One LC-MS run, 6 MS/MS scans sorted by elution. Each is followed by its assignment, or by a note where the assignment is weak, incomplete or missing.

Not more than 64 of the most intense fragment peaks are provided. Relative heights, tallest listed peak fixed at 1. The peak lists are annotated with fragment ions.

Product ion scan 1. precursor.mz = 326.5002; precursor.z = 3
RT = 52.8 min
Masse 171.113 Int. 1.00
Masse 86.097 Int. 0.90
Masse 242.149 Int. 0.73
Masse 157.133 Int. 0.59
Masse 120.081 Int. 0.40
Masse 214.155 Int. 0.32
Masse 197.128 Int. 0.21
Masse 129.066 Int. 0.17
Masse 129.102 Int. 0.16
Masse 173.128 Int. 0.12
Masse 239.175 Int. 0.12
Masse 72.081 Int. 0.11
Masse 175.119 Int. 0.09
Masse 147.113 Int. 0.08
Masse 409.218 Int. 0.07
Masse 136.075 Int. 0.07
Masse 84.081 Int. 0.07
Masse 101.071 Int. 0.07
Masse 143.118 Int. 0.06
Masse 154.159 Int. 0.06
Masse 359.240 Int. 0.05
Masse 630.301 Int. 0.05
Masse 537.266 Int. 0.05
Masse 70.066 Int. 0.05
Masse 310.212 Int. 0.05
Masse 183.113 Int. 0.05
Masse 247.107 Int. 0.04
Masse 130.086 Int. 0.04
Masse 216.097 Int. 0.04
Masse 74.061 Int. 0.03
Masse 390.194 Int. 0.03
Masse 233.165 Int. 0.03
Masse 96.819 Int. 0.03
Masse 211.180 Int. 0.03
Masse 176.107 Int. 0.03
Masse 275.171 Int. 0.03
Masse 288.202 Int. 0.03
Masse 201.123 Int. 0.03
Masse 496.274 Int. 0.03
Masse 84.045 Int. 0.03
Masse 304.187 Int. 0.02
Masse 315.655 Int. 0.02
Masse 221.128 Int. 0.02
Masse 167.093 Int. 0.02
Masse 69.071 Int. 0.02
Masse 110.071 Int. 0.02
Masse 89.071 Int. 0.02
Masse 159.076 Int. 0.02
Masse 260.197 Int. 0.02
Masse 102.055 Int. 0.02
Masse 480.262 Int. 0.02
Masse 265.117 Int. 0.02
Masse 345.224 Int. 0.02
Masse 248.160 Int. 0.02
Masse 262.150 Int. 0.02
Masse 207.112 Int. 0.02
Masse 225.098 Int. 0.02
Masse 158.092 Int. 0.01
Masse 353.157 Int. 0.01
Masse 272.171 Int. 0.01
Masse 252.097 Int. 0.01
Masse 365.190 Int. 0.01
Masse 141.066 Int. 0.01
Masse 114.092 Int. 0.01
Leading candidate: none found

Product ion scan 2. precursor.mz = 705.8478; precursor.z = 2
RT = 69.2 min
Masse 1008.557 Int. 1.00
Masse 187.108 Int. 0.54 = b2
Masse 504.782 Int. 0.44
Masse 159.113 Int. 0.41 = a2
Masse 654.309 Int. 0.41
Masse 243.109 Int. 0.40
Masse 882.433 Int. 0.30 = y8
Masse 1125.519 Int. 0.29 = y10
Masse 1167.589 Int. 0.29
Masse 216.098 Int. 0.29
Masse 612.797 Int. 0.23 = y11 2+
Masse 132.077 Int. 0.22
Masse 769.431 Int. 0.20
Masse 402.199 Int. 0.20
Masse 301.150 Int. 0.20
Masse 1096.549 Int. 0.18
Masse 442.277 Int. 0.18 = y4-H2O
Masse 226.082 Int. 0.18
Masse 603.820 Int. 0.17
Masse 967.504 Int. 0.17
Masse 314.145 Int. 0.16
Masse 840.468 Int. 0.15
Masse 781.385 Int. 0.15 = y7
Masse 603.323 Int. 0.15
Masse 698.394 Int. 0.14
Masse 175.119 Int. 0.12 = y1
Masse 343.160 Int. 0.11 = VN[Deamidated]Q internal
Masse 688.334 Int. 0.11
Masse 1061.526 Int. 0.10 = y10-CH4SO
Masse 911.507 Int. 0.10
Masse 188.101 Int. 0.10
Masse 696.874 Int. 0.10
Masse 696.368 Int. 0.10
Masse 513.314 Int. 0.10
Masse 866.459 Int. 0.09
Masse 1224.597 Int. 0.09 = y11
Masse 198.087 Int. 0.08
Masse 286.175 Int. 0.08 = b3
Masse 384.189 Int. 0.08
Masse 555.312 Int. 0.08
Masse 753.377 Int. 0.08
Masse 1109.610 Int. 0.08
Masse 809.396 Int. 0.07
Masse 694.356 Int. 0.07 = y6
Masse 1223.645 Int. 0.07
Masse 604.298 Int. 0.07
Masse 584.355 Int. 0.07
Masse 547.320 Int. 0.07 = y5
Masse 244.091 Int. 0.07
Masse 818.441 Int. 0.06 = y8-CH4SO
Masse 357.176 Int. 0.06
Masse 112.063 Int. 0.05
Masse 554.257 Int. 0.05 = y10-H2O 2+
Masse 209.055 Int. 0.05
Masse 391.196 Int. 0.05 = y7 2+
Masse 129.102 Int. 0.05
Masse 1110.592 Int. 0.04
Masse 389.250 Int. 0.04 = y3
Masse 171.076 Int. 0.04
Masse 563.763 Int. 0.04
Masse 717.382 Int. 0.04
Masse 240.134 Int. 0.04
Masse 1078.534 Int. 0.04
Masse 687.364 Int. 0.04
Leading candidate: SVVN[Deamidated]QTSM[Oxidation]SATIR, 85%; SVVNQ[Deamidated]TSM[Oxidation]SATIR, 15%
Localization is not certain.
Elemental formula: C56H99N17O23S
Share of listed intensity explained: 30%
Residues the ladder does not order: S1-V2, N4-Q5, S9-A10, T11-I12

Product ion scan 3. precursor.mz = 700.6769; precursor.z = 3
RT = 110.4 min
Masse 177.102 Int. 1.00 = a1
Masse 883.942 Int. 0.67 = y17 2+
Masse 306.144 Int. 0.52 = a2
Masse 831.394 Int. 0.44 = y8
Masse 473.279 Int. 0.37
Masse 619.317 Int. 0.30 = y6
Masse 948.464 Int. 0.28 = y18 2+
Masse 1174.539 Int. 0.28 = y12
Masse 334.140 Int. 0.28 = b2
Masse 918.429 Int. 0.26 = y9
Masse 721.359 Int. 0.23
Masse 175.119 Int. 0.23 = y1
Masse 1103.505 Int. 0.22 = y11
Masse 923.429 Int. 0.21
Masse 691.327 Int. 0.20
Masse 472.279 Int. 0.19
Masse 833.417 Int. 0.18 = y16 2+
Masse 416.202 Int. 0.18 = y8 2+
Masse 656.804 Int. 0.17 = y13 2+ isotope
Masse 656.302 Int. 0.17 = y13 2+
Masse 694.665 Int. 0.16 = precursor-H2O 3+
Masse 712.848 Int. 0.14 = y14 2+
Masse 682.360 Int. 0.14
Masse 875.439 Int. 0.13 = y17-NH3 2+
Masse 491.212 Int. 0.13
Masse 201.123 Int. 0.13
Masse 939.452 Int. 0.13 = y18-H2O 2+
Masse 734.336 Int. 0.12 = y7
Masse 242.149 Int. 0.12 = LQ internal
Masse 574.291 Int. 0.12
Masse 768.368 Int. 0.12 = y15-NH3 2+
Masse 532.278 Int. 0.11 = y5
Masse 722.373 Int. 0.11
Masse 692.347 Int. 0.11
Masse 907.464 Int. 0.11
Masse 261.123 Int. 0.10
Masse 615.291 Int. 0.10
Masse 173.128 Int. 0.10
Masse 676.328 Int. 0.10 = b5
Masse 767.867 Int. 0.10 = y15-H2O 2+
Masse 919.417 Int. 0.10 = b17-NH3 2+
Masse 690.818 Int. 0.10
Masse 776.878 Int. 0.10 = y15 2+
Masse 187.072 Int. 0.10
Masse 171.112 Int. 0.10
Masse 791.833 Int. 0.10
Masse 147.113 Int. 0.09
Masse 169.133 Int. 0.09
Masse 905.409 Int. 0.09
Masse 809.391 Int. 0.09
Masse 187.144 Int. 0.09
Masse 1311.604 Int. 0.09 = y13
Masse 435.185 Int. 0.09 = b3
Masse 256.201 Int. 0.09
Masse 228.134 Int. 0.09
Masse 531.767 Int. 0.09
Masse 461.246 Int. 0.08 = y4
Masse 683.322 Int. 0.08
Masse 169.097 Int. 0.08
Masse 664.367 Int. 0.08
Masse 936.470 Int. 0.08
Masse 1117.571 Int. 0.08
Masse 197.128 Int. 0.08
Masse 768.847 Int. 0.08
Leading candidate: [Carbamidomethyl]-FETLQLHAGQSPDSATNAR, 80%

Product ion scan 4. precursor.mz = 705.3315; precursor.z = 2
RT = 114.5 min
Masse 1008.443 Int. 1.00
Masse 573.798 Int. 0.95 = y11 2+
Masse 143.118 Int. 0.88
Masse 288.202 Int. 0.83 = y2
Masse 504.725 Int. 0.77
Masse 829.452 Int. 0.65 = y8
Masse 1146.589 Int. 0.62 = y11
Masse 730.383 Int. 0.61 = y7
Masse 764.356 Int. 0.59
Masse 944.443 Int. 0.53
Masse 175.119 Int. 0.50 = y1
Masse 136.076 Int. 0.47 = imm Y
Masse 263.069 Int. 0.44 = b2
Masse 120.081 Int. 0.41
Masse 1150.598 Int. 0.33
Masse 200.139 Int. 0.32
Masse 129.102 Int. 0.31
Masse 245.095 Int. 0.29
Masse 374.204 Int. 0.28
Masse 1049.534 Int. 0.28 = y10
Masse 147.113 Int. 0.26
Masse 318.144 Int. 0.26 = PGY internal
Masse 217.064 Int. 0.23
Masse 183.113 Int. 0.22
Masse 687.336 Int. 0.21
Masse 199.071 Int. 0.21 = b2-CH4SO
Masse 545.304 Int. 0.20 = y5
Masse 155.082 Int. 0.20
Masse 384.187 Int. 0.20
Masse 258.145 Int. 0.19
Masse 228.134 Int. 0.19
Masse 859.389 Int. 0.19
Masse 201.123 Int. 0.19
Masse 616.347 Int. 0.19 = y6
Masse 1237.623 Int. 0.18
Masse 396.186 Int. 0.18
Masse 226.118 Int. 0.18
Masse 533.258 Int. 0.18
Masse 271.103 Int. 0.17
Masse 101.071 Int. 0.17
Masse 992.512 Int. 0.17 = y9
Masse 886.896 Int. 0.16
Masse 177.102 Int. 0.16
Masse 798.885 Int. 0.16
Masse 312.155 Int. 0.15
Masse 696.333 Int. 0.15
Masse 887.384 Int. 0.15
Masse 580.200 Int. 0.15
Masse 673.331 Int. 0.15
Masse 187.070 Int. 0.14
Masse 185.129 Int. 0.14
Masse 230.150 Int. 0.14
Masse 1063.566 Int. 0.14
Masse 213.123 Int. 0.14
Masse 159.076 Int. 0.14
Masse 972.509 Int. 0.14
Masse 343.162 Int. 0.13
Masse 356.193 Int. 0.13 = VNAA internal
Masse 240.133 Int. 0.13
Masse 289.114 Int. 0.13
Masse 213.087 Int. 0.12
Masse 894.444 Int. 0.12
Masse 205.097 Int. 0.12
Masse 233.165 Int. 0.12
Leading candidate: M[Oxidation]DPGYVNAAADLR with an M+1 precursor, 99%
Elemental formula: C59H93N17O21S
Share of listed intensity explained: 35%
Residues the ladder does not order: M1-D2, A9-D11

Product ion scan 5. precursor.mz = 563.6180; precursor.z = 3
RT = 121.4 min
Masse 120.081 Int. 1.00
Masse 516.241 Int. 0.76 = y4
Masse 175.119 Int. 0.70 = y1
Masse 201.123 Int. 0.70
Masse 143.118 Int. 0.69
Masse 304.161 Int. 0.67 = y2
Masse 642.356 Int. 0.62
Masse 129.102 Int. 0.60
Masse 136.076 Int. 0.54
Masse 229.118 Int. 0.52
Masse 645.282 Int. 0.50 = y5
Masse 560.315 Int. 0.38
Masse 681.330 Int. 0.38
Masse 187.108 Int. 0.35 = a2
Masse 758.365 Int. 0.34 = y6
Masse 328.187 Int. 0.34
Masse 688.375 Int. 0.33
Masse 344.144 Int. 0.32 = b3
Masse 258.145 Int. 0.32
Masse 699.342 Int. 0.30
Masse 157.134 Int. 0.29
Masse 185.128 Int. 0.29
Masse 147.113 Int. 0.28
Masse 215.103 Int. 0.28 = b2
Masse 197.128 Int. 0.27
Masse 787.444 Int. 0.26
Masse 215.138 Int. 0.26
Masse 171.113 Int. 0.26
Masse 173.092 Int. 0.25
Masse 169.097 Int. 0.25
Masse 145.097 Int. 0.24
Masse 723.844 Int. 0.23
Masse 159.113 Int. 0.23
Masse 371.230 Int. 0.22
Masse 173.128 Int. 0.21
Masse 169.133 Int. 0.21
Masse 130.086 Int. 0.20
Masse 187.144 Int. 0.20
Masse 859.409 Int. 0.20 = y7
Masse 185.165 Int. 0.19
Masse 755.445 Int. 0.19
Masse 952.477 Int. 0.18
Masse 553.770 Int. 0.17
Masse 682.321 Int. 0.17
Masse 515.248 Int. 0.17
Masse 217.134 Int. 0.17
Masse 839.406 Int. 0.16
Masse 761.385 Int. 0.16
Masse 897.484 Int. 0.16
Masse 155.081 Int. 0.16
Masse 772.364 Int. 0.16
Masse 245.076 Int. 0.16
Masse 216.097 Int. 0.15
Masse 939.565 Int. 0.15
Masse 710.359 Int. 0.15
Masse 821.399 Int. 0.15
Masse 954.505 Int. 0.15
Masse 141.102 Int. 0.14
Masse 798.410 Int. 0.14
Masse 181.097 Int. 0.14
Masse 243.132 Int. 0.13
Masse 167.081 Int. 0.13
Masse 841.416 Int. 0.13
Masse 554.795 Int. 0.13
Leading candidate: VDEVLATTTIEPDER with an M+1 precursor, 99%
Elemental formula: C71H118N18O29
Share of listed intensity explained: 22%
Residues the ladder does not order: V1-D2, V4-T8, P12-D13

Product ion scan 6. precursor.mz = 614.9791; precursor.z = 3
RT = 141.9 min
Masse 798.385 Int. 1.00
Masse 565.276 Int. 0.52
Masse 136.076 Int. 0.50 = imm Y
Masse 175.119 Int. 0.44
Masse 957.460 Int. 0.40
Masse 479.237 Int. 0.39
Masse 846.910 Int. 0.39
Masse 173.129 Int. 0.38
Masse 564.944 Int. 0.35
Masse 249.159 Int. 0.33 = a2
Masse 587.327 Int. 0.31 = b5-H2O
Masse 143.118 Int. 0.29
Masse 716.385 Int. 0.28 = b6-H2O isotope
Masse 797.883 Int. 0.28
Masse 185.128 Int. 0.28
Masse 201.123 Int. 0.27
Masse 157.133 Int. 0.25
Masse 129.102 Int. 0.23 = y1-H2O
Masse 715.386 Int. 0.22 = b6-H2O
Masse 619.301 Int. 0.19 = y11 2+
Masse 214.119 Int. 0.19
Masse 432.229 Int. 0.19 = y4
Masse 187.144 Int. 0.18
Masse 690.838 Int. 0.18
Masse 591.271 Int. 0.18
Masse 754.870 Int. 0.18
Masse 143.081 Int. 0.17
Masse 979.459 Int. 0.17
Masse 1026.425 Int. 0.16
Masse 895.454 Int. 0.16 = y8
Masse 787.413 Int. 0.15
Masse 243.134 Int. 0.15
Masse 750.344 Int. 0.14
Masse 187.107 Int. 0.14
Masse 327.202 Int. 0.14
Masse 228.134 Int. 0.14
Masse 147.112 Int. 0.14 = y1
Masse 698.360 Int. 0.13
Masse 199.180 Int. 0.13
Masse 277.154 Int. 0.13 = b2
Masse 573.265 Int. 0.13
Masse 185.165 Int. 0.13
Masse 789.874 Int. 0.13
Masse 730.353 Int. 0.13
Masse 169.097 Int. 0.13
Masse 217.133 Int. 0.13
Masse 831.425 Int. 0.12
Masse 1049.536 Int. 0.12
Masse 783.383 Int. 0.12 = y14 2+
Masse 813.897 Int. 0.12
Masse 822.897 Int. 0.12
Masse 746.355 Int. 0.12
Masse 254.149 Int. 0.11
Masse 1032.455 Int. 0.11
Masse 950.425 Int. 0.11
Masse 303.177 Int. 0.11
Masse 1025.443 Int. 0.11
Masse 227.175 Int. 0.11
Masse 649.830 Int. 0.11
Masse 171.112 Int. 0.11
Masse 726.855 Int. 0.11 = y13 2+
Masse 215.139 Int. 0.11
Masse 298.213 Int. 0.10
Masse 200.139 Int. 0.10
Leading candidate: IYITNQDVGFMKPGMK with an M+1 precursor, 65%

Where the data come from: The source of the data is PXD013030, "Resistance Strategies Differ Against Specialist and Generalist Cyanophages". Sample conditions: organism: Synechococcus; treatment: cyanophage infection. Proteins were subjected to digestion with trypsin. Tandem mass spectra were obtained on Q Exactive by means of HCD fragmentation.